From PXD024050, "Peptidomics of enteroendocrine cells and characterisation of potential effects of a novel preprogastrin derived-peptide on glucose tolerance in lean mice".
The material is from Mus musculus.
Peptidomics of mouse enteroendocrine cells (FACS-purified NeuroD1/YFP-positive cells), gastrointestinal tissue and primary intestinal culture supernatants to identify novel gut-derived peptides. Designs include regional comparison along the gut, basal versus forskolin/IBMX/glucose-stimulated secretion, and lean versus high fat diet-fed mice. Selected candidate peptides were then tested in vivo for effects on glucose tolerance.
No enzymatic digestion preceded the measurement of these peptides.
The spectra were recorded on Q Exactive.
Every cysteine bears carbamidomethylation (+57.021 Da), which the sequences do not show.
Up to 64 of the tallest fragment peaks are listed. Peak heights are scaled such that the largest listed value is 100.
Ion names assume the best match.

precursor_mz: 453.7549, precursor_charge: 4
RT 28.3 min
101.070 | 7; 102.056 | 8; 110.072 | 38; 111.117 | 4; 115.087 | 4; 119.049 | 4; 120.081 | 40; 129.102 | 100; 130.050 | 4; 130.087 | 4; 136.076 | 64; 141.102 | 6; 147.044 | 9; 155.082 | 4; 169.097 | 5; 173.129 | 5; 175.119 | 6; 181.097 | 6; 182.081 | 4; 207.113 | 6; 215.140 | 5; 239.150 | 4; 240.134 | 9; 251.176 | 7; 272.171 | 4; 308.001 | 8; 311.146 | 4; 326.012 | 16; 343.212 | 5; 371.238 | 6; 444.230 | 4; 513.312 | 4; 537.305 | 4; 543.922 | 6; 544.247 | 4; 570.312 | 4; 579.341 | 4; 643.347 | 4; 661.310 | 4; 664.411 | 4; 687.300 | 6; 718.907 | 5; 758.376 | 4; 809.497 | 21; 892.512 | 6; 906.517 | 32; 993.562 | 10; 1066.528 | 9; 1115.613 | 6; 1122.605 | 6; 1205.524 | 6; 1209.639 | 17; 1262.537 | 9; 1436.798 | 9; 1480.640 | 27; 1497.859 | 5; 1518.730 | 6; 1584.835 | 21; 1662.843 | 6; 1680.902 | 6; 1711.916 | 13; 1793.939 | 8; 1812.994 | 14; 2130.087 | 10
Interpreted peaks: 643.347 [y6]; 758.376 [y7 +D]; 1584.835 [y15]; 537.305 [b15+++]; 1436.798 [b14-NH3]
Best hit: KVPGKDTVTKDNGIRPS
Probability correct: 0.90
Elemental formula: C77H134N24O26 | Calculated monoisotopic mass: 1810.9901 Da | Backbone bonds with an ion: 4 of 16 | Source protein: Trifunctional enzyme subunit beta, mitochondrial (Hadhb, Q99JY0) | Residues whose order the peaks leave open: K1-V2, P3-K10, N12-R15, P16-S17